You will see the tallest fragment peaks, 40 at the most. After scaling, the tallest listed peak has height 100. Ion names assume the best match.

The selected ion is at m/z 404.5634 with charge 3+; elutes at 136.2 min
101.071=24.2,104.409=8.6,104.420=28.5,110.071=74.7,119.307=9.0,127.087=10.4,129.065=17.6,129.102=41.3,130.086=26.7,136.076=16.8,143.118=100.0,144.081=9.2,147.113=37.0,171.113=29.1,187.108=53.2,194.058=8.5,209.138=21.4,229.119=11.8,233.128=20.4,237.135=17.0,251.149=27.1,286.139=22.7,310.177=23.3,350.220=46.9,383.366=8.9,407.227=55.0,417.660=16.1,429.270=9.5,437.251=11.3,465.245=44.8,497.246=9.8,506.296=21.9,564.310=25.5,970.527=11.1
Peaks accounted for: 147.113 [y1] | 310.177 [y2] | 407.227 [y3] | 506.296 [y4] | 970.527 [y8] | 129.065 [b2] | 129.102 [y1-H2O] | 130.086 [y1-NH3] | 101.071 [a2] | 286.139 [internal-GID] | 350.220 [internal-VLH] | 465.245 [internal-DVLH] | 497.246 [internal-HVPY] | 110.071 [imm(H)] | 136.076 [imm(Y)]
Best hit: AGIDVLHVPYK (0.99)
Modifications: none | Protein match: Tripartite tricarboxylate transporter family receptor (L490_1500, A0ABR4R8Y7) | Residues: 182-192 | Organism: Bordetella bronchiseptica | Measured neutral mass: 1210.668 Da | Order taken from the database: A1-G2, D4-H7

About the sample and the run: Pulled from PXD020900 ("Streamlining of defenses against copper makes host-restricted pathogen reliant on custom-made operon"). The sample derives from Bordetella bronchiseptica. The sample: material: cells; medium: Stainer-Scholte medium. Proteins were subjected to digestion with trypsin. Instrument = Q Exactive.